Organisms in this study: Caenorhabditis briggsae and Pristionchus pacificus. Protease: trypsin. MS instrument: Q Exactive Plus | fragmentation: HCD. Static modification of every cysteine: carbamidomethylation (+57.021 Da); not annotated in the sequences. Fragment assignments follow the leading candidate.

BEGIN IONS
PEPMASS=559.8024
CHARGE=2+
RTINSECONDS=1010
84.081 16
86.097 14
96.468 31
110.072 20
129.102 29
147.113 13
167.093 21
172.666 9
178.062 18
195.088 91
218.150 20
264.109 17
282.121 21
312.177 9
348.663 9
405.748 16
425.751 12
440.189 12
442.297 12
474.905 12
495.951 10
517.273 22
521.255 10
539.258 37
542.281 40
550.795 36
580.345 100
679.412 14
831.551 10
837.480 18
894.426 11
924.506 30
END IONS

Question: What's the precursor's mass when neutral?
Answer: By the relation M = (m/z − 1.00728) × 2, M is 1117.590 Da.

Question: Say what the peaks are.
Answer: y1 (147.113); y2 (218.150); y6 (580.345); y7 (679.412); y9 (837.480); y10 (924.506); b2 (195.088); b3 (282.121); b5 (440.189); b6 (539.258); y1-H2O (129.102); b3-H2O (264.109); a2 (167.093); p-H2O 2+ (550.795); K-NH3 immonium (84.081); H immonium (110.072)

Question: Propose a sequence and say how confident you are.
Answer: GHSSAVPPPAAK
How sure: 0.99
Other contenders: none

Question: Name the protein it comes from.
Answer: Uncharacterized protein (WBGene00277740, A0A454XSC0, Pristionchus pacificus), residues 24 to 35.

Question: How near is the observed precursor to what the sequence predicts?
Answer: The theoretical m/z is 559.8013, which gives an error of +2.0 ppm.